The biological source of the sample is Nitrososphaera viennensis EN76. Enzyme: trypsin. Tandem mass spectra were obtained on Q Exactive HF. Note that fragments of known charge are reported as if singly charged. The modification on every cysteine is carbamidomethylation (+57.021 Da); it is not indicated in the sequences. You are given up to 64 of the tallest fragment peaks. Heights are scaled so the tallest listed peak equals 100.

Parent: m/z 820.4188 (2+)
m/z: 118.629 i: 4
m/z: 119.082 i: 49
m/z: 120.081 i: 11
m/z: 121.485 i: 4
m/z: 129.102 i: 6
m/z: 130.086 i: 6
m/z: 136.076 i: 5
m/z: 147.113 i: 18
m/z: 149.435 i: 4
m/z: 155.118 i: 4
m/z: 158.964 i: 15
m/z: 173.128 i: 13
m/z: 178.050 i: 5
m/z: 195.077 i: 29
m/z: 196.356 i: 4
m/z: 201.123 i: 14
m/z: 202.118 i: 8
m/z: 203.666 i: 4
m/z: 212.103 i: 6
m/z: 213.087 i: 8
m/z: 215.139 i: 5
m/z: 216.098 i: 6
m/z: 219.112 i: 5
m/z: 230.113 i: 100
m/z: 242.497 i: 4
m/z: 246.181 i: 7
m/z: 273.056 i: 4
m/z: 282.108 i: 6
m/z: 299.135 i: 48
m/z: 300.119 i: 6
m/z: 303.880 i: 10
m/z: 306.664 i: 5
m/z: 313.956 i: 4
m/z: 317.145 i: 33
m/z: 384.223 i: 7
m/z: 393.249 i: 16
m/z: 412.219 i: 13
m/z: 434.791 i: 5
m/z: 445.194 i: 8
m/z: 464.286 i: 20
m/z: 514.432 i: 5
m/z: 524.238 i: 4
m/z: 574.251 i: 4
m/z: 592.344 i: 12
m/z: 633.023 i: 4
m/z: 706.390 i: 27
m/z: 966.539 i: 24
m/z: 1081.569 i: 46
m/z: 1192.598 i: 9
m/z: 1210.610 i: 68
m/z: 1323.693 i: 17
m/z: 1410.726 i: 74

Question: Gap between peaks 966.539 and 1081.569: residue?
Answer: Gap: 115.030 | Match: aspartate (D) | Residue mass: 115.027

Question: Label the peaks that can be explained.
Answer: y1 = 147.11 | y2 = 246.18 | y3 = 393.25 | y4 = 464.29 | y5 = 592.34 | y6 = 706.39 | y8 = 966.54 | y9 = 1081.57 | y10 = 1210.61 | y11 = 1323.69 | y12 = 1410.73 | b2 = 230.11 | b3 = 317.15 | y1-H2O = 129.10 | y1-NH3 = 130.09 | y10-H2O = 1192.60 | b2-H2O = 212.10 | b2-NH3 = 213.09 | b3-H2O = 299.14 | b3-NH3 = 300.12 | b4-H2O = 412.22 | a2 = 202.12 | internal SI-CO = 173.13 | internal SI = 201.12 | internal QS = 216.10 | internal AF = 219.11 | internal SIED = 445.19 | imm. F = 120.08

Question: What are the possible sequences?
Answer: {"TQSIEDFLNQAFVK": "99%"}

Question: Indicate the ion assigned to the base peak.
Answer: m/z 230.113 represents b2, namely the first 2 residues (TQ), charge 1+.

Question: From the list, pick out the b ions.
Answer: b2 and b3.

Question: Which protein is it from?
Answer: Uncharacterized protein (NVIE_021690, A0A060HIP8), residues 259 to 272.